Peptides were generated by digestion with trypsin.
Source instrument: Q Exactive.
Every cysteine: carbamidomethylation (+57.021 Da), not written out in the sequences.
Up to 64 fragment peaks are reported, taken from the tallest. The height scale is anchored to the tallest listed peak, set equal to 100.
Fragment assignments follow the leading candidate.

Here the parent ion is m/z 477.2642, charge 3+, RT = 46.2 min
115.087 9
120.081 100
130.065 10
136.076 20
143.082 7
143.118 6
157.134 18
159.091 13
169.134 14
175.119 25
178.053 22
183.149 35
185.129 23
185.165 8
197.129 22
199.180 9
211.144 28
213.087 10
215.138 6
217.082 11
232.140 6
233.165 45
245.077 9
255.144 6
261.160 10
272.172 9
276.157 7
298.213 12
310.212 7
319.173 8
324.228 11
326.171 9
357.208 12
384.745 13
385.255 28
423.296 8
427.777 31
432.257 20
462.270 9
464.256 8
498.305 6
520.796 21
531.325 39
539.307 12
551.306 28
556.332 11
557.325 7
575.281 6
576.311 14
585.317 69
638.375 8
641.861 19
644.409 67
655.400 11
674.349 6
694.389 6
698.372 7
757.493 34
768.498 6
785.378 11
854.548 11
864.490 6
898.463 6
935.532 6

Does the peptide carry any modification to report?
No modification to report.

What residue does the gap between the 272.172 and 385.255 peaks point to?
The observed gap, 113.083, agrees with the residue mass of leucine or isoleucine (L/I), 113.084.

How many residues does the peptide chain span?
It has 12 residues.

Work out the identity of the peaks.
175.119 (y1), 272.172 (y2), 385.255 (y3), 357.208 (y6^2+), 464.256 (y8^2+), 520.796 (y9^2+), 585.317 (y10^2+), 641.861 (y11^2+), 261.160 (b2), 255.144 (y2-NH3), 576.311 (y10-H2O^2+), 233.165 (a2), 326.171 (int DLP), 120.081 (F immonium)

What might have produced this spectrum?
FLELVDRGDLPR, probability 0.99
Further peaks fit a co-eluting peptide: VPIIVLSGR, 2+, precursor 477.31. Ions: 197.129 (b2), 232.140 (y2), 310.212 (b3), 319.173 (y3), 423.296 (b4), 432.257 (y4), 531.325 (y5), 644.409 (y6), 757.493 (y7), 854.548 (y8)